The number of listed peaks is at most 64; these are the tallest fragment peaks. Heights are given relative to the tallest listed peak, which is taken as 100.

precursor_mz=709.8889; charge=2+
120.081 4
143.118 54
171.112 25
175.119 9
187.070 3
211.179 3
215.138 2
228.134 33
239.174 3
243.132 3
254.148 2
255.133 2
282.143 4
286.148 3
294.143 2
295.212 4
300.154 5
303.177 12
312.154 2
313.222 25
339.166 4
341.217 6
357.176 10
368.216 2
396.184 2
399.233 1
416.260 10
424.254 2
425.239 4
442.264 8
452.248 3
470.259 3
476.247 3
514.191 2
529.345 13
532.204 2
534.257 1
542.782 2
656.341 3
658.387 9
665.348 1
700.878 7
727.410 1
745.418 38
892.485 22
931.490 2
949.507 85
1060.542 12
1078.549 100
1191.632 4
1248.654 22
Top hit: GIGIEGFSELIQR (confidence 90%)
Mods: none; Elemental formula: C63H103N17O20; Calculated monoisotopic mass: 1417.7565 Da; Error: +4.7 ppm; Bonds covered: 11 of 12; Precursor neutral mass: 1417.763 Da; Order not shown by the fragments: G1-I2
Fragment assignments: 120.081: immonium F, 143.118: a2, 171.112: b2, 175.119: y1, 187.070: internal-EG, 215.138: internal-IE-CO, 228.134: b3, 243.132: internal-IE, 282.143: internal-GIE-H2O, 286.148: y2-NH3, 300.154: internal-GIE, 303.177: y2, 313.222: a4, 341.217: b4, 357.176: internal-GIEG, 399.233: y3-NH3, 416.260: y3, 442.264: a5, 452.248: b5-H2O, 470.259: b5, 529.345: y4, 656.341: b7-H2O, 658.387: y5, 700.878: precursor-H2O²⁺, 727.410: y6-H2O, 745.418: y6, 892.485: y7, 931.490: y8-H2O, 949.507: y8, 1060.542: y9-H2O, 1078.549: y9, 1191.632: y10, 1248.654: y11

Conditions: The material is from Homo sapiens. The method of fragmentation was HCD.